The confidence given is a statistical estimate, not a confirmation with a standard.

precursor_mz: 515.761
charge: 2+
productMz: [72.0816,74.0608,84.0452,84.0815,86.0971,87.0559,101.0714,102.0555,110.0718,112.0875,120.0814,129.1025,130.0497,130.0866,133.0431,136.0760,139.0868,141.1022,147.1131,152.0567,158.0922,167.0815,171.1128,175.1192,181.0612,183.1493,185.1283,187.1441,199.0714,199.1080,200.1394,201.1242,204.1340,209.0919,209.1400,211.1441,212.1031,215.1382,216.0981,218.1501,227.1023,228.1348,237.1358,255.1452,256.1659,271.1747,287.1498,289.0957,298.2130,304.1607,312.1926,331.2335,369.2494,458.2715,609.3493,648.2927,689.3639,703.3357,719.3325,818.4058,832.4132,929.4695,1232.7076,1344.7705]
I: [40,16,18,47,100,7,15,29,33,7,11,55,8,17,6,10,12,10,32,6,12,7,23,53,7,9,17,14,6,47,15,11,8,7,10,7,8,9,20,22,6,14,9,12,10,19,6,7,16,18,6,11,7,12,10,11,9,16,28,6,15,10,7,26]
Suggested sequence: TPLAQTDER
Certainty: 0.99
Intensity explained: 37% | Bonds covered: 6 of 8 | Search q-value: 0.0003 | Order not fixed by the main ion series: Q5-D7
Peaks accounted for: 74.0608 [a1], 84.0452 [imm. E-H2O], 86.0971 [imm. L/I], 101.0714 [imm. Q], 102.0555 [imm. E], 112.0875 [imm. R-NH3], 158.0922 [y1-NH3], 171.1128 [a2], 175.1192 [y1], 199.1080 [b2], 304.1607 [y2], 312.1926 [b3], 648.2927 [y5], 719.3325 [y6], 832.4132 [y7], 929.4695 [y8]

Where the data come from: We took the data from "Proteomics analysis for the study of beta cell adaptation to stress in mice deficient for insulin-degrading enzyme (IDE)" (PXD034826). Sample species: Mus musculus. Digestion of the proteins employed trypsin. Which instrument? timsTOF. Multiply charged fragments may be listed at their singly charged m/z, since the data were charge-deconvoluted.